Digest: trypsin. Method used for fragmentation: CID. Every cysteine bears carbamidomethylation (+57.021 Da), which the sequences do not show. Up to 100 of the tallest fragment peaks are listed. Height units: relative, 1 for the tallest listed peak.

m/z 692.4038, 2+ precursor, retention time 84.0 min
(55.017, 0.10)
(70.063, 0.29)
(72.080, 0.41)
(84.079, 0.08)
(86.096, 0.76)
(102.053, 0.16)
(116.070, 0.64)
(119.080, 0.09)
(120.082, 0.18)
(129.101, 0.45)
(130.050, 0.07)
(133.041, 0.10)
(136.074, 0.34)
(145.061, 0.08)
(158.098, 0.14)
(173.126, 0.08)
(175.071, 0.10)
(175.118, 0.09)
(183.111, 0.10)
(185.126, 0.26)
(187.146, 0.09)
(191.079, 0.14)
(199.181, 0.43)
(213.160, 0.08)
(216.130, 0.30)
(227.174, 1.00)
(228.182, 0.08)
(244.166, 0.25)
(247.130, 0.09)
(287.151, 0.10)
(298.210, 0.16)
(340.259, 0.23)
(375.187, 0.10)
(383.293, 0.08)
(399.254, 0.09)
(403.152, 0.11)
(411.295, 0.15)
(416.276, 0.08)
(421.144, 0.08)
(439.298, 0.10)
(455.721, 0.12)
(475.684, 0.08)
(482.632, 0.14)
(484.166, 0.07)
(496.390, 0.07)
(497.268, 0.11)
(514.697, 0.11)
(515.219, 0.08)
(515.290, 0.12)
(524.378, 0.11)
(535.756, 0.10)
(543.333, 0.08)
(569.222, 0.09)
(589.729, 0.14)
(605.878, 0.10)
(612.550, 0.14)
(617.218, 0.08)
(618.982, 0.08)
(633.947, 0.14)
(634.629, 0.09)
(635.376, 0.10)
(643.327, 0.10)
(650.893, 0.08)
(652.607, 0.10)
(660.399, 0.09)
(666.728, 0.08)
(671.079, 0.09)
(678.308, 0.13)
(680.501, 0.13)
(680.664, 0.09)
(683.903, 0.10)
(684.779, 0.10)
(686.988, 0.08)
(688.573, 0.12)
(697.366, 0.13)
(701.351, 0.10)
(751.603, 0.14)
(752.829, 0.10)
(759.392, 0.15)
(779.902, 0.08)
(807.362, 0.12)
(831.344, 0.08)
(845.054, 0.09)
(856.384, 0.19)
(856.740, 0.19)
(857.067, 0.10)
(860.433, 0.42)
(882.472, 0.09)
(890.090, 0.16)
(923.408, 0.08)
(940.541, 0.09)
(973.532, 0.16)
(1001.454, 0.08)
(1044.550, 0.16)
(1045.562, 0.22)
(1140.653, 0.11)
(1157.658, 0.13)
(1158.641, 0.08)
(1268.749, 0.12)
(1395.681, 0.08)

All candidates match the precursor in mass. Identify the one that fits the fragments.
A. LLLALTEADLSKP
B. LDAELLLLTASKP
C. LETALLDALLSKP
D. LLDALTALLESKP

LLLALTEADLSKP, listed as A.

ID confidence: 90%
Fragment ions: 70.063 is imm(P), 86.096 is imm(L/I), 116.070 is y(1), 199.181 is a(2), 227.174 is b(2), 244.166 is y(2), 340.259 is b(3), 411.295 is b(4), 496.390 is a(5), 524.378 is b(5), 683.903 is parent-NH3 2+, 759.392 is y(7), 860.433 is y(8), 940.541 is b(9), 973.532 is y(9), 1044.550 is y(10), 1140.653 is b(11), 1157.658 is y(11), 1268.749 is b(12)